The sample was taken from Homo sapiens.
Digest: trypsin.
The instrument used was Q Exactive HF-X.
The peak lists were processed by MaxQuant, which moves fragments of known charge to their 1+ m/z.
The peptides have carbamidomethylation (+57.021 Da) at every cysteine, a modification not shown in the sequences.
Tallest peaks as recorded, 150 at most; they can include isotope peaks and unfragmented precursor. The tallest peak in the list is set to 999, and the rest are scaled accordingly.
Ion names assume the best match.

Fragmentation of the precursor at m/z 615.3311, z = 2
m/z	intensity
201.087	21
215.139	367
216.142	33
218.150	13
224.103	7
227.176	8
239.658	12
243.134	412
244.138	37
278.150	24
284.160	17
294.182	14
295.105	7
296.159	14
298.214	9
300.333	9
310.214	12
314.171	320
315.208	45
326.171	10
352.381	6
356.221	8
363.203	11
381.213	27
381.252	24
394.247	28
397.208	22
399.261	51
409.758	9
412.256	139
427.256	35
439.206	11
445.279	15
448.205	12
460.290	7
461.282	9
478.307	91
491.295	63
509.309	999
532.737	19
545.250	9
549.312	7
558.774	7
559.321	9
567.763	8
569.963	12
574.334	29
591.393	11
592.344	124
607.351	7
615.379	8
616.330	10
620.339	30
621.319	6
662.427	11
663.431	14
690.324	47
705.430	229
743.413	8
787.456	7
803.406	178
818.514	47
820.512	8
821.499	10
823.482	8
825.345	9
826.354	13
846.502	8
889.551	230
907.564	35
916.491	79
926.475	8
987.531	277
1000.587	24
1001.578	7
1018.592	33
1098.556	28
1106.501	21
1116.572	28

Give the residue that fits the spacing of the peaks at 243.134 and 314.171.
The two peaks differ by 71.037; this matches alanine (A), residue mass 71.037.

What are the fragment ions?
218.150 [y2 +AK] | 412.256 [y4 +PP] | 509.309 [y5 +P] | 690.324 [y6 +T[+79.9663]] | 803.406 [y7 +I] | 916.491 [y8 +I] | 987.531 [y9 +A] | 1116.572 [y10 +E] | 243.134 [b2 +LE] | 314.171 [b3 +A] | 427.256 [b4 +I] | 394.247 [y4-18] | 592.344 [y6-98] | 705.430 [y7-98] | 818.514 [y8-98] | 409.758 [y8-98^2] | 889.551 [y9-98] | 445.279 [y9-98^2] | 1018.592 [y10-98] | 1098.556 [y10-18] | 296.159 [b3-18] | 215.139 [a2] | 399.261 [a4] | 201.087 [EA internal] | 227.176 [II internal] | 295.105 [IT[+79.9663] internal] | 298.214 [AII internal] | 363.203 [PPPA internal] | 216.142 [a2+i] | 244.138 [b2+i]

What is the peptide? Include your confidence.
LEAIIT[+79.9663]PPPAK (secure)